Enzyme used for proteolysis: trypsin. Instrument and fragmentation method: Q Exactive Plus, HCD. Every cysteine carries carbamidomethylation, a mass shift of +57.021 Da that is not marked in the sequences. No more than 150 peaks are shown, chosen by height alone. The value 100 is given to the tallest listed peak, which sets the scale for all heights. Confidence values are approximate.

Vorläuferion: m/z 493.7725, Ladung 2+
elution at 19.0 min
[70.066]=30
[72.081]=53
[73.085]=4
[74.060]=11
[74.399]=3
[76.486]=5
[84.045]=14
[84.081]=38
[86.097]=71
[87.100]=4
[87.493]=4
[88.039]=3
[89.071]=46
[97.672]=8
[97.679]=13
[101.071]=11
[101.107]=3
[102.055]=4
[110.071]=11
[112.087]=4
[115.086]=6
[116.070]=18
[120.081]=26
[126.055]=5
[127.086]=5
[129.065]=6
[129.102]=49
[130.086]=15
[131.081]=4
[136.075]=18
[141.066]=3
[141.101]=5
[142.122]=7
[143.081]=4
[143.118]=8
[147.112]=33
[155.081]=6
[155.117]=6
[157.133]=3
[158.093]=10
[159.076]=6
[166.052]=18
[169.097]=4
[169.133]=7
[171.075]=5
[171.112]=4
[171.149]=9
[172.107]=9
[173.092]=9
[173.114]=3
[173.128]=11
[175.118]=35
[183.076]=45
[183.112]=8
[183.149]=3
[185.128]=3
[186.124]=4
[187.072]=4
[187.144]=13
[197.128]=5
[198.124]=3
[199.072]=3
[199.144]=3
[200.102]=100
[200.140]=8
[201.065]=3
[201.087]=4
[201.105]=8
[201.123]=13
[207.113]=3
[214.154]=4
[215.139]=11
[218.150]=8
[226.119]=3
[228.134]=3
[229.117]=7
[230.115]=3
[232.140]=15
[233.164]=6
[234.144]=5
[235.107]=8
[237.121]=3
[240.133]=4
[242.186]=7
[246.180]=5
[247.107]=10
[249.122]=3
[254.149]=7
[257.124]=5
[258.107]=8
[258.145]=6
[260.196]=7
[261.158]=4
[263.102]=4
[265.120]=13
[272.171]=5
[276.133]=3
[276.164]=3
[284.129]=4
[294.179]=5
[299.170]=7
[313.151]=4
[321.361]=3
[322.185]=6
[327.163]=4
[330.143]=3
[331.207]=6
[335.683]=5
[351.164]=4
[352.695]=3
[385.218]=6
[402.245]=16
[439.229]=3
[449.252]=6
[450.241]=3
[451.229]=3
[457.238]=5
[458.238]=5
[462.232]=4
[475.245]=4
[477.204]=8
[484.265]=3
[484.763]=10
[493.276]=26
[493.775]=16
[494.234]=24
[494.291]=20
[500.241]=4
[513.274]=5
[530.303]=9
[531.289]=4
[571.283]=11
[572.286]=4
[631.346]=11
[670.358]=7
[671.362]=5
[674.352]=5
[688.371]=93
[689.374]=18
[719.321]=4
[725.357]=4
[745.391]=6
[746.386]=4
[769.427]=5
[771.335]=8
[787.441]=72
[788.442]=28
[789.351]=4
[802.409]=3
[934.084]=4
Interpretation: AQVGTQAVGR
Estimated confidence: very strong
Competing matches: none
Modified residues: none
Elemental formula: C40H71N15O14
Precursor error: -0.0 ppm
Intensity explained: 39%
Observed mass: 985.530 Da
Assignments: [(72.08, "V immonium"), (73.09, "V immonium 13C"), (74.06, "T immonium"), (84.05, "Q-NH3 immonium"), (101.07, "Q immonium"), (112.09, "R-NH3 immonium"), (158.09, "y1-NH3"), (172.11, "a2"), (175.12, "y1"), (183.08, "b2-NH3"), (200.10, "b2"), (228.13, "internal-AVG"), (232.14, "y2"), (240.13, "internal-VGT-H2O"), (258.15, "internal-VGT"), (299.17, "b3"), (331.21, "y3"), (335.68, "y7-H2O²⁺"), (385.22, "y4-NH3"), (402.25, "y4"), (439.23, "b5-H2O"), (457.24, "b5"), (484.76, "precursor-H2O²⁺"), (513.27, "y5-NH3"), (530.30, "y5"), (631.35, "y6"), (670.36, "y7-H2O"), (671.36, "y7-H2O 13C"), (688.37, "y7"), (689.37, "y7 13C"), (769.43, "y8-H2O"), (787.44, "y8"), (788.44, "y8 13C")]